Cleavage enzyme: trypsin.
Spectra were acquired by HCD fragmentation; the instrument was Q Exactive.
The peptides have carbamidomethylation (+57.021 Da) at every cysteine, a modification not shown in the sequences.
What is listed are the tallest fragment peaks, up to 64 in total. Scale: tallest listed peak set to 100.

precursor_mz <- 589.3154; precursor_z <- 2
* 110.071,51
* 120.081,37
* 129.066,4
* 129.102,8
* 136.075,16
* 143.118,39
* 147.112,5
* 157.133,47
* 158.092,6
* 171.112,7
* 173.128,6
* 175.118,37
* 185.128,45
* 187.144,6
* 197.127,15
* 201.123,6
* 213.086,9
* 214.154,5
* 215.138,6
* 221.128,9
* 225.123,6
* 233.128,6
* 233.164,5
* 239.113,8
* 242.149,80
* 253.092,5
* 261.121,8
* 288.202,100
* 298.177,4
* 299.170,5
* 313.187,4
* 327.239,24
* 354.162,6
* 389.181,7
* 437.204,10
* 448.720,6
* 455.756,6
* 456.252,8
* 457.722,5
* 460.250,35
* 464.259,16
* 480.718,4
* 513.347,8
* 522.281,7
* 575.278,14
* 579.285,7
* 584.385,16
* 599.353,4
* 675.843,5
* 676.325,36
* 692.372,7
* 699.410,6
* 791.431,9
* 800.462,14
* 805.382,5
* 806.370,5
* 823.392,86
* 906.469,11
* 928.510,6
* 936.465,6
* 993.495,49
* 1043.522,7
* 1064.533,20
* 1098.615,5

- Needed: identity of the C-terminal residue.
  R, that is, arginine.

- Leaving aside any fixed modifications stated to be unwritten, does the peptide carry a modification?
  None.

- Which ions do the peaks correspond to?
  175.118 -> y1, 288.202 -> y2, 460.250 -> y4, 575.278 -> y5, 676.325 -> y6, 823.392 -> y7, 993.495 -> y9, 1064.533 -> y10, 185.128 -> b2, 242.149 -> b3, 158.092 -> y1-NH3, 805.382 -> y7-H2O, 806.370 -> y7-NH3, 157.133 -> a2, 214.154 -> a3, 129.066 -> int. AG, 143.118 -> int. GI-CO, 171.112 -> int. GI, 120.081 -> imm. F

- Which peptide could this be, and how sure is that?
  IAGIFTDGDLR
Reliability: very high, 99%
Alternative assignments: n/a

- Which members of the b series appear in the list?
  b2 and b3.

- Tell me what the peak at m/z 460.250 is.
  That's y4 at m/z 460.250, in other words the last 4 residues (GDLR), charge 1+.

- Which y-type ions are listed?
  y1, y2, y4, y5, y6, y7, y9 and y10.